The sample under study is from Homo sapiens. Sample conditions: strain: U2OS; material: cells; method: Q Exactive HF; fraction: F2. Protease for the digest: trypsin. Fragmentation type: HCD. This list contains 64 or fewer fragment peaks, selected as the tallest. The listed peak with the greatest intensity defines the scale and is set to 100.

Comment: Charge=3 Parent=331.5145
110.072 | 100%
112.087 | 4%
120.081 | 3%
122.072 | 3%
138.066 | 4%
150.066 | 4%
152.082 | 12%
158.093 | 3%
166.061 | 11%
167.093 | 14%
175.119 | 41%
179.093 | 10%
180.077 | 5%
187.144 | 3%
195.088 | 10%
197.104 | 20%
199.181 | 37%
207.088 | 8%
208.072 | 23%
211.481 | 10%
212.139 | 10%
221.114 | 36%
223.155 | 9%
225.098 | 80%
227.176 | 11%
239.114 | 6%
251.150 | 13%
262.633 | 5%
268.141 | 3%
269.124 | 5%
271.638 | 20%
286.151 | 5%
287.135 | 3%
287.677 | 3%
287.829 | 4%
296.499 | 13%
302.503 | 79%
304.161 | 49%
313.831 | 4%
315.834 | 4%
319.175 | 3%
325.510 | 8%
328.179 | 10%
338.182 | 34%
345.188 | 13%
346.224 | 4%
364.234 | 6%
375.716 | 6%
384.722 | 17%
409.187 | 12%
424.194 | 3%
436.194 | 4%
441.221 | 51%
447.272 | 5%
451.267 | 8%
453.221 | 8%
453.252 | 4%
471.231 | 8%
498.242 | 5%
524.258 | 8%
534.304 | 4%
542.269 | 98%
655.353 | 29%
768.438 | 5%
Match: SHLITHER 0.99
Calculated mass: 991.5199 Da
Bonds covered: 7 of 7
Source protein: Zinc finger and SCAN domain-containing protein 2 (ZSCAN2, Q7Z7L9)
Residues: 235-242
Precursor neutral mass: 991.522 Da
Peak identities:
175.12,y_1
304.16,y_2
441.22,y_3
221.11,y_3^2+
542.27,y_4
271.64,y_4^2+
655.35,y_5
328.18,y_5^2+
768.44,y_6
384.72,y_6^2+
453.25,y_7^2+
302.50,y_7^3+
225.10,b_2
338.18,b_3
451.27,b_4
345.19,b_6^2+
158.09,y_1-NH3
286.15,y_2-H2O
287.14,y_2-NH3
424.19,y_3-NH3
524.26,y_4-H2O
262.63,y_4-H2O^2+
319.18,y_5-H2O^2+
375.72,y_6-H2O^2+
207.09,b_2-H2O
534.30,b_5-H2O
197.10,a_2
325.51,precursor-H2O^3+
199.18,int. LI-CO
223.16,int. HL-CO
227.18,int. LI
239.11,int. TH
251.15,int. HL
364.23,int. HLI
110.07,imm(H)
112.09,imm(R-NH3)